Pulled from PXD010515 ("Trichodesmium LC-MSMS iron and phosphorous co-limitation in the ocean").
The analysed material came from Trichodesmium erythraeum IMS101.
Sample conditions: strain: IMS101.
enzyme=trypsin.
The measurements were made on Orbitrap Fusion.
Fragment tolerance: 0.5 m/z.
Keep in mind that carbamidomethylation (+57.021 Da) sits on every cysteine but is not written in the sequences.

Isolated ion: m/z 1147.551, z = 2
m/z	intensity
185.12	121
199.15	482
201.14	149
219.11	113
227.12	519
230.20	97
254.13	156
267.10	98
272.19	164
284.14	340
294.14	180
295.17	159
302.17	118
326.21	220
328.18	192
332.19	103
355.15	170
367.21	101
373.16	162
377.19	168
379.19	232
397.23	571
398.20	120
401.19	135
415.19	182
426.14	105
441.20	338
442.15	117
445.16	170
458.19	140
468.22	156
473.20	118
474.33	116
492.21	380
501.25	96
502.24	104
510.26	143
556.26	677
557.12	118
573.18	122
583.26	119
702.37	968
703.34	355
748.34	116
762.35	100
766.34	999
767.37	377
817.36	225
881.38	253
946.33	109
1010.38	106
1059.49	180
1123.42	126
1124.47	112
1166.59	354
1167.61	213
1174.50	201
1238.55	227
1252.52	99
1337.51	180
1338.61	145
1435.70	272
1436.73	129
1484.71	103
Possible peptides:
1) IITSIAM[+15.9949]FYDLEDPIDFM[+15.9949]K	99%
Mods: oxidation on M7 and oxidation on M18 | Share of listed intensity explained: 42% | Bond coverage: 11 of 18 | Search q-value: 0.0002 | Species: Trichodesmium erythraeum
Fragment annotation:
185.12	121	?
199.15	482	a(2)
201.14	149	?
219.11	113	?
227.12	519	b(2)
230.20	97	?
254.13	156	?
267.10	98	?
272.19	164	?
284.14	340	?
294.14	180	y(2)
295.17	159	?
302.17	118	?
326.21	220	?
328.18	192	b(3)
332.19	103	?
355.15	170	?
367.21	101	?
373.16	162	?
377.19	168	?
379.19	232	?
397.23	571	b(4)-H2O
398.20	120	b(4)-H2O iso1
401.19	135	?
415.19	182	b(4)
426.14	105	?
441.20	338	y(3)
442.15	117	y(3) iso1
445.16	170	?
458.19	140	?
468.22	156	?
473.20	118	?
474.33	116	?
492.21	380	?
501.25	96	?
502.24	104	?
510.26	143	b(5)-H2O
556.26	677	y(4)
557.12	118	y(4) iso1
573.18	122	?
583.26	119	?
702.37	968	?
703.34	355	?
748.34	116	y(6)-H2O
762.35	100	?
766.34	999	y(6)
767.37	377	y(6) iso1
817.36	225	?
881.38	253	y(7)
946.33	109	?
1010.38	106	y(8)
1059.49	180	?
1123.42	126	y(9)
1124.47	112	y(9) iso1
1166.59	354	?
1167.61	213	?
1174.50	201	?
1238.55	227	y(10)
1252.52	99	?
1337.51	180	?
1338.61	145	?
1435.70	272	?
1436.73	129	?
1484.71	103	?